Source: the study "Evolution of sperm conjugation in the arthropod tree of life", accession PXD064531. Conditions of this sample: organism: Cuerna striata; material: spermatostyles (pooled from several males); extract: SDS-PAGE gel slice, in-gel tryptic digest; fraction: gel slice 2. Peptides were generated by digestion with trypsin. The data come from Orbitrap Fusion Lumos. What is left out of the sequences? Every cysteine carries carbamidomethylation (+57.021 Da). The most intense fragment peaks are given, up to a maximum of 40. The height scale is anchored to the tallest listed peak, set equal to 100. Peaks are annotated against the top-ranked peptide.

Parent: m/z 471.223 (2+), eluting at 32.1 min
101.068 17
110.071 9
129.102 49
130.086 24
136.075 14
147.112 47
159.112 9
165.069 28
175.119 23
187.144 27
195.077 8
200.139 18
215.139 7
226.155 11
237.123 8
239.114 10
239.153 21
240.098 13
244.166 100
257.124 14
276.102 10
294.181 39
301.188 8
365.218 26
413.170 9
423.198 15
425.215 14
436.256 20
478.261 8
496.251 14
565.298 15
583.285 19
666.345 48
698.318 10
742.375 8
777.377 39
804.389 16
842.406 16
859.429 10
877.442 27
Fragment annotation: 147.112 (y_1); 294.181 (y_2); 365.218 (y_3); 436.256 (y_4); 565.298 (y_5); 666.345 (y_6); 276.102 (b_2); 129.102 (y_1-H2O); 130.086 (y_1-NH3); 777.377 (y_7-NH3)
Suggested sequence: M[+15.9949]QTEAAFK (0.99)
Mods: oxidation on M1
Intensity explained: 38%
Bonds covered: 6 of 7
Precursor neutral mass: 940.431 Da
Residues whose order the peaks leave open: M1-Q2